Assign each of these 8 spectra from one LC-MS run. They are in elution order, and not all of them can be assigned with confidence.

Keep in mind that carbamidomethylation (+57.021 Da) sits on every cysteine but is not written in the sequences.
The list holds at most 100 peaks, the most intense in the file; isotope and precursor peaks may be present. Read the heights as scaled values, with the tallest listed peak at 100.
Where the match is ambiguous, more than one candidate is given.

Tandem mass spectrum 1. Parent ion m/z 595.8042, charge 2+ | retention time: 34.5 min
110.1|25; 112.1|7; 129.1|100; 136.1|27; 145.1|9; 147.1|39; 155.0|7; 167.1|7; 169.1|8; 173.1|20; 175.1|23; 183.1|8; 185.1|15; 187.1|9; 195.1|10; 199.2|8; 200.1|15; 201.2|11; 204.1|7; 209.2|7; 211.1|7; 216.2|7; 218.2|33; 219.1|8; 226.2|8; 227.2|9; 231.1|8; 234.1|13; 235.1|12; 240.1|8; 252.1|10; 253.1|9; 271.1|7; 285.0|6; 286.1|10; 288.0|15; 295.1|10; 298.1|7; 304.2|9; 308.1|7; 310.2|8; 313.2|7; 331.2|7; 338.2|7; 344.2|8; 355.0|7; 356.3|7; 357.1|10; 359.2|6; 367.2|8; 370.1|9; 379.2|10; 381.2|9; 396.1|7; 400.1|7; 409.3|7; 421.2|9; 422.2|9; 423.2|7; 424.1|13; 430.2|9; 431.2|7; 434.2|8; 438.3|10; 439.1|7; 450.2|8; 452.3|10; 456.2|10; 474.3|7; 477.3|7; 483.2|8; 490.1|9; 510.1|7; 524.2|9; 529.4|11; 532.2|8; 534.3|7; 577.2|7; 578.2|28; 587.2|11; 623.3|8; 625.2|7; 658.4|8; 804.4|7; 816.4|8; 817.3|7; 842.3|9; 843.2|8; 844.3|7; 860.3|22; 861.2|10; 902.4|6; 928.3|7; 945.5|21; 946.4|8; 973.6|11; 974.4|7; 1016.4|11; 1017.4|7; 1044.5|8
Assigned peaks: y1 (147.1), y2 (218.2), y3 (331.2), y7 (804.4), y8^2+ (452.3), b1 (173.1), b2 (288.0), b4 (474.3), b7 (860.3), b8 (973.6), b9 (1044.5), y1-H2O (129.1), y2-H2O (200.1), y3-H2O (313.2), b4-H2O (456.2), b7-H2O (842.3), a1 (145.1), a3 (359.2), a8 (945.5), b7 13C (861.2)
Putative peptide: (+43.01)-EDVSRETIAK (very likely)
Modified residues: carbamylation on the N-terminus | Error: -0.0 ppm | Bond coverage: 7 of 9 | From protein: 5-methyltetrahydropteroyltriglutamate--homocysteine methyltransferase (metE, Q8X8L5)

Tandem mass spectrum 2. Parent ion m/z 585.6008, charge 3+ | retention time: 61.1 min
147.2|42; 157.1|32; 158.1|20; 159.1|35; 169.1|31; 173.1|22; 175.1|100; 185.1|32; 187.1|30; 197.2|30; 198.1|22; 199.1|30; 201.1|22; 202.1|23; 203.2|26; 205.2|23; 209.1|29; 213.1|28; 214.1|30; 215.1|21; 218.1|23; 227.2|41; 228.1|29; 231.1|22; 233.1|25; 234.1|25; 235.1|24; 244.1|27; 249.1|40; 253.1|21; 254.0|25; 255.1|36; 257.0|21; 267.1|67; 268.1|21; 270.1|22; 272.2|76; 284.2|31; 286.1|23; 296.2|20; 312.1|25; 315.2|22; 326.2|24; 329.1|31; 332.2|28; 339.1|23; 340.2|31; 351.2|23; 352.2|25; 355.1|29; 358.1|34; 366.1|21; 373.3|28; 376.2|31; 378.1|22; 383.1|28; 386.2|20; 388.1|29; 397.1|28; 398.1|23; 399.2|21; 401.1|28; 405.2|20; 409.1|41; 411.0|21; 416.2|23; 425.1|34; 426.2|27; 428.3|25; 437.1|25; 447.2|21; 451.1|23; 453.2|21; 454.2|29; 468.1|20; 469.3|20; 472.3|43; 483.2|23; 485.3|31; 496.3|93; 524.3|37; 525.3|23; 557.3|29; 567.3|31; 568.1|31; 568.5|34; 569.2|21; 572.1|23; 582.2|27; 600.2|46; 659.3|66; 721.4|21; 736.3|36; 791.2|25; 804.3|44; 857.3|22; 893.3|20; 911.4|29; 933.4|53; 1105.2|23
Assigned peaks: y1 (175.1), y2 (272.2), y3 (409.1), y4 (496.3), y5 (659.3), b2 (329.1), b3 (416.2), b5 (600.2), b7 (804.3), b8 (933.4), y1-H2O (157.1), a3 (388.1)
Putative peptide: (+43.01)-ERSPSFGEYYSHPR (very likely)
Modified residues: carbamylation on the N-terminus | Error: -0.2 ppm | Bond coverage: 10 of 13 | From protein: Catalase HPII (katE, P21179)

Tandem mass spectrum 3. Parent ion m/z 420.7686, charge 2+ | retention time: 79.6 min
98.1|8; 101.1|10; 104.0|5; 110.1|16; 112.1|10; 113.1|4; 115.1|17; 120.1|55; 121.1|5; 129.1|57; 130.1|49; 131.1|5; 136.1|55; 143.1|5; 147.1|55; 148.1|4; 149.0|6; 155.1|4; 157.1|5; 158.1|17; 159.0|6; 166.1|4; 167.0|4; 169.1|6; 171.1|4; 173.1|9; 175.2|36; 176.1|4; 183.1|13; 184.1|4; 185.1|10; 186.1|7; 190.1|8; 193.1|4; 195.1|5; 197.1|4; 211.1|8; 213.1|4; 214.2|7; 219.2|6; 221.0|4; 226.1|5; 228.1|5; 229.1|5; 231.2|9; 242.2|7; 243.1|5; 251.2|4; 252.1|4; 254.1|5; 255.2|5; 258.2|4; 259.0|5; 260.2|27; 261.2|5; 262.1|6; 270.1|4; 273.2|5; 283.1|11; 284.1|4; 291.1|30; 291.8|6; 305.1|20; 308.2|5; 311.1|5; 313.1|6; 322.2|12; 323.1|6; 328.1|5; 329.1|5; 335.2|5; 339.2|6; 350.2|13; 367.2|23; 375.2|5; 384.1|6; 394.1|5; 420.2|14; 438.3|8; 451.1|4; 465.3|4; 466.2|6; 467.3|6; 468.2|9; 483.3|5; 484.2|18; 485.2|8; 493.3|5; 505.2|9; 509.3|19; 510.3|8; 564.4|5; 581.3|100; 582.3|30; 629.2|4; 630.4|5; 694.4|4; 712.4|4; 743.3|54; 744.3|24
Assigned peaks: y1 (147.1), y2 (260.2), y3 (375.2), y5 (630.4), y6 (743.3), b2 (211.1), b3 (367.2), b4 (466.2), b5 (581.3), b5^2+ (291.1), b6 (694.4), y1-H2O (129.1), y2-H2O (242.2), b2-H2O (193.1), b3-NH3 (350.2), a2 (183.1), a3 (339.2), b5 13C (582.3), y6 13C (744.3)
Putative peptide: PLRVDLK (near certain)
Modified residues: none | Error: -0.3 ppm | Bond coverage: 6 of 6 | From protein: Uncharacterized lipoprotein YbjP (ybjP, P75818)

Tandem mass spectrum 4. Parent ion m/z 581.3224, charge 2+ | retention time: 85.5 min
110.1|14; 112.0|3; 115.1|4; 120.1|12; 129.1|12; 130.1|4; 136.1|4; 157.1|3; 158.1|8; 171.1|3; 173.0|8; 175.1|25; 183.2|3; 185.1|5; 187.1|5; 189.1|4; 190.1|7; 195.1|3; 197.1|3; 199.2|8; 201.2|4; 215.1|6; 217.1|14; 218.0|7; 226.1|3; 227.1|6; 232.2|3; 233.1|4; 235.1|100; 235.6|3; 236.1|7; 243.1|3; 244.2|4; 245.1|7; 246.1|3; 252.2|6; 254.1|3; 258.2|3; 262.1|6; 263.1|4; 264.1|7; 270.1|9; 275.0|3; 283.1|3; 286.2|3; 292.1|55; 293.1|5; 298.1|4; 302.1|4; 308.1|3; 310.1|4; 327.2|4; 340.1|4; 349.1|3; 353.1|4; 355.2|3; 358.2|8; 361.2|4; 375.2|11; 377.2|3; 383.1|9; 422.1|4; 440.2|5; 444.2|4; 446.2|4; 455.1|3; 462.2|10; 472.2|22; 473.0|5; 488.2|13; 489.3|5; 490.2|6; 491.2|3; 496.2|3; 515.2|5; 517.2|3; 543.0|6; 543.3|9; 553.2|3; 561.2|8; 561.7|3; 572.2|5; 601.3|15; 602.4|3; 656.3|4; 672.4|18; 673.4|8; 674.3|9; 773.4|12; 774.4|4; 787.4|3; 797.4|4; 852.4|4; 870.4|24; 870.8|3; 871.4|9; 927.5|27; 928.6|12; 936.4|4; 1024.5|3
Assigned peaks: y1 (175.1), y2 (262.1), y3 (375.2), y4 (488.2), y5 (601.3), y6 (672.4), y7 (773.4), y8 (870.4), y9 (927.5), y10 (1024.5), b2 (235.1), b3 (292.1), b5 (490.2), b6 (561.2), b7 (674.3), b8 (787.4), y1-H2O (157.1), y1-NH3 (158.1), y2-NH3 (245.1), y3-NH3 (358.2), b2-H2O (217.1), b3-NH3 (275.0), b5-H2O (472.2), b7-H2O (656.3), a3 (264.1), a4 (361.2), a5 (462.2), b5-H2O 13C (473.0), y4 13C (489.3), b5 13C (491.2), y5 13C (602.4), y6 13C (673.4), y7 13C (774.4), y9 13C (928.6)
Putative peptide: HN(-17.03)GPTALILSR (likely)

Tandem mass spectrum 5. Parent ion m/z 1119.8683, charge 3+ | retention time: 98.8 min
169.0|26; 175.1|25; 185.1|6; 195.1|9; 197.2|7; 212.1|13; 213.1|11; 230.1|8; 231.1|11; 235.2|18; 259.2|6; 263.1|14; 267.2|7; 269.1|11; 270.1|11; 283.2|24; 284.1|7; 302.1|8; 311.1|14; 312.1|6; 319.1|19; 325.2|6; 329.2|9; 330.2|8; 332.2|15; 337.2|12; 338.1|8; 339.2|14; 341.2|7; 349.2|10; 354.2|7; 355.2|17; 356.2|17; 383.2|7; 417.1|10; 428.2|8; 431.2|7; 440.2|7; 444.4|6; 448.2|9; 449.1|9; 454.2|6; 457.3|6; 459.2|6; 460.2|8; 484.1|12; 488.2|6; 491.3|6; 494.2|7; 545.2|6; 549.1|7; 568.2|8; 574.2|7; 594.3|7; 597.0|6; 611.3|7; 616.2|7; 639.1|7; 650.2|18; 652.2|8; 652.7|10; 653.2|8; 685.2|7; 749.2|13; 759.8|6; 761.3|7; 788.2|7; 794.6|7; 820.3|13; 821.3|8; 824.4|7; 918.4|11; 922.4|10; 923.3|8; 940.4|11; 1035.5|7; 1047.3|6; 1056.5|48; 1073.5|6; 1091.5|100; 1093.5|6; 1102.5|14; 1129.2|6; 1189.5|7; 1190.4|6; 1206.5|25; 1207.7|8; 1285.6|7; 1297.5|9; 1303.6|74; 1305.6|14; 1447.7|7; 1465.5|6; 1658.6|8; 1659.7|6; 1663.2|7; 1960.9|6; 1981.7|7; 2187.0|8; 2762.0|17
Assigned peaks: y1 (175.1), y3 (319.1), y4 (448.2), y5 (549.1), y6 (650.2), y7 (749.2), y8 (820.3), y11 (1091.5), y12 (1206.5), y13 (1303.6), y13^2+ (652.7), y15 (1447.7), y17 (1658.6), y19^2+ (922.4), b2 (263.1), b5 (639.1), b7 (824.4), y3-NH3 (302.1), y4-NH3 (431.2), y11-H2O (1073.5), y12-NH3 (1189.5), y13-H2O (1285.6), y22-H2O (2187.0), a2 (235.2), a5 (611.3), y8 13C (821.3), y12-NH3 13C (1190.4), y12 13C (1207.7), y17 13C (1659.7)
Putative peptide: YVDNFGKVTETYPANPNGSPN(+0.98)GITAVTTESGR (very likely)
Modified residues: deamidation on N21 | Error: +1.0 ppm | Bond coverage: 16 of 31 | From protein: Phosphoribosylformylglycinamidine synthase (purL, Q8XA46)

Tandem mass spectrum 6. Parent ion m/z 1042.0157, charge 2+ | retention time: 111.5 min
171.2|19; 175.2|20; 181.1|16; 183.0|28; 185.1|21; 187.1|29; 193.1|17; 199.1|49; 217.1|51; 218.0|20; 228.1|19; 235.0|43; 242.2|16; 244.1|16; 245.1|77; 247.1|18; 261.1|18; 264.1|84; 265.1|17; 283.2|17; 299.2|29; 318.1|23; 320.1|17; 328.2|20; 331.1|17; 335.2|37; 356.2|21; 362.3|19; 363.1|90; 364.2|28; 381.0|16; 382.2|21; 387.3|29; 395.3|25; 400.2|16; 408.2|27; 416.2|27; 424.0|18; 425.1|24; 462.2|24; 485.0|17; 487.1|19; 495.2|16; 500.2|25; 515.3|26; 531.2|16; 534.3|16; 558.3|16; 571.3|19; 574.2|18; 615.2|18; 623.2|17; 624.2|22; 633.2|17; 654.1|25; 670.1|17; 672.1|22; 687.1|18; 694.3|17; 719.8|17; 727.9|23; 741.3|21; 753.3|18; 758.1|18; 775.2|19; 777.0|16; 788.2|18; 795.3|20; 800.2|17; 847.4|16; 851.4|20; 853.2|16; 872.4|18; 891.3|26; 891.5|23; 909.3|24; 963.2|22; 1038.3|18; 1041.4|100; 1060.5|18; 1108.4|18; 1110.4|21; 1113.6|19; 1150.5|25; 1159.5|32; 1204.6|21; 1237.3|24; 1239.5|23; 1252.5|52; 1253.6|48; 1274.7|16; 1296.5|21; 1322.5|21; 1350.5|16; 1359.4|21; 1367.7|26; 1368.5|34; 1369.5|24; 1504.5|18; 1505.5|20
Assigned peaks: y2 (261.1), y10 (1239.5), y11 (1296.5), b2 (264.1), b3 (363.1), b4 (462.2), a3 (335.2), b3 13C (364.2)
Putative peptide: (+43.01)-GYVVDPLGKHHFENVSIE (toss-up)

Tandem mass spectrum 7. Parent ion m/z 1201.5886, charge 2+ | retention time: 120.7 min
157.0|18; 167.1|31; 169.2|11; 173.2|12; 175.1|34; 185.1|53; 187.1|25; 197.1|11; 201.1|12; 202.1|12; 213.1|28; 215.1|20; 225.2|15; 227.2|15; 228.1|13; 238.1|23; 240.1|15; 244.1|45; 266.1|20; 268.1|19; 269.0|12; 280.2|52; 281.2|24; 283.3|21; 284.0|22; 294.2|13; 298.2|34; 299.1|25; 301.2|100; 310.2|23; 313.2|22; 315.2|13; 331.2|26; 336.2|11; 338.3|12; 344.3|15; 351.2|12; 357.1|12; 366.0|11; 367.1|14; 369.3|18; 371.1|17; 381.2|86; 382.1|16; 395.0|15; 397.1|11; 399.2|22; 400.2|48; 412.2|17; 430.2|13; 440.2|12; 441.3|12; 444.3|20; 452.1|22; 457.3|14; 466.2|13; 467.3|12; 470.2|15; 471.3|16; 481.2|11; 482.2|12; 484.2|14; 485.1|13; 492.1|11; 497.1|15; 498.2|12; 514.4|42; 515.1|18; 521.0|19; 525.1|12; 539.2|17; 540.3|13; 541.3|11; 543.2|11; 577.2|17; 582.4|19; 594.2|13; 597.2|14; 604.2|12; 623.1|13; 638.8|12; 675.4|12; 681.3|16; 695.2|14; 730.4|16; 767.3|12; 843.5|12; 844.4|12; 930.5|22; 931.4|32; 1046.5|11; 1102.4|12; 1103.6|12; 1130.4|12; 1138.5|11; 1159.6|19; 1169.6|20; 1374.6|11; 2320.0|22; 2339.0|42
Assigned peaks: y2 (244.1), y3 (301.2), y4 (400.2), y5 (514.4), y7 (730.4), y8 (843.5), y9 (930.5), y11 (1102.4), y12 (1159.6), b2 (185.1), b4 (369.3), b5 (482.2), y2-NH3 (227.2), b2-H2O (167.1), b4-H2O (351.2)
Putative peptide: LAPSLTLGCGSWGGN(+0.98)SISENVGPK (very likely); or LAPSLTLGCGSWGGNSISEN(+0.98)VGPK (long shot)
The site of the modification is ambiguous.
Modified residues: deamidation on N15 | Error: +1.8 ppm | Bond coverage: 12 of 23 | From protein: Bifunctional aldehyde-alcohol dehydrogenase AdhE (adhE, P0A9Q8)

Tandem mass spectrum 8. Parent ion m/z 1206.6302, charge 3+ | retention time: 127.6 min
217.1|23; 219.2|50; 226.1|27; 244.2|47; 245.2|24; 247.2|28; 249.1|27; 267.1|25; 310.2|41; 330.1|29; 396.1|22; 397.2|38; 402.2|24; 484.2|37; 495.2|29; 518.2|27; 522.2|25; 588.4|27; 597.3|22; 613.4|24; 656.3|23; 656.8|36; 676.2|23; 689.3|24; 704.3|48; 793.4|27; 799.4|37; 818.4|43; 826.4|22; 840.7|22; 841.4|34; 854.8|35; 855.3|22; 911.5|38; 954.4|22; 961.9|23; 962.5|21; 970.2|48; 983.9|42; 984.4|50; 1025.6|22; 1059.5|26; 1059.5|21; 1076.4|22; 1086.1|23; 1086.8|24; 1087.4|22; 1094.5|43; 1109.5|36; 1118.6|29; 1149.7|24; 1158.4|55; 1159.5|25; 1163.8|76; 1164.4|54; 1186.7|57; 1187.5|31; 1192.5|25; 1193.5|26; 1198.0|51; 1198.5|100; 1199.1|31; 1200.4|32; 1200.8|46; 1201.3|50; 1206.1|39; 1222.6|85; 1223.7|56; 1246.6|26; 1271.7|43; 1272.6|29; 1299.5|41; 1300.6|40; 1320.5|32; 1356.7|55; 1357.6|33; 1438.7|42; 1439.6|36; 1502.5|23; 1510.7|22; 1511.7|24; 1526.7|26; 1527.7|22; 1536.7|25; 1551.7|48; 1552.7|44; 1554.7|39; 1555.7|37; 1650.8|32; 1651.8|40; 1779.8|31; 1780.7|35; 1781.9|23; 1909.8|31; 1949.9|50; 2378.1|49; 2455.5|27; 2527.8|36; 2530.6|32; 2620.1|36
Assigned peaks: y2 (310.2), y3 (397.2), y4 (484.2), y5 (597.3), y9 (1109.5), y10 (1222.6), y12 (1438.7), y13 (1551.7), y14 (1650.8), y14^2+ (826.4), y15 (1779.8), y28^3+ (1086.1), b2 (247.2), b4 (518.2), b6 (704.3), b15^2+ (854.8), b16^3+ (613.4), b17^2+ (984.4), b17^3+ (656.3), b18^3+ (689.3), b21^2+ (1198.5), b26^2+ (1510.7), b9-NH3 (1087.4), b12-NH3 (1356.7), a2 (219.2), a6 (676.2), a9 (1076.4), precursor-H2O^3+ (1200.4), y10 13C (1223.7), b12-NH3 13C (1357.6), y12 13C (1439.6), y13 13C (1552.7), y14 13C (1651.8), y15 13C (1780.7)
Putative peptide: FVDRGERPFVLGPTHEEVITDLIRNELSSYK via the M+1 peak (near certain)
Modified residues: none | Bond coverage: 15 of 30 | From protein: Proline--tRNA ligase (proS, Q8X8W2)

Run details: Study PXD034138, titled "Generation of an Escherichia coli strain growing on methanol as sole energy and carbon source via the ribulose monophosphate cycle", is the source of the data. In terms of species, the sample is from Escherichia coli. Sample conditions: material: cells. The digest was prepared with trypsin. Which instrument? Orbitrap Fusion Lumos. Fragment tolerance: 0.5 m/z.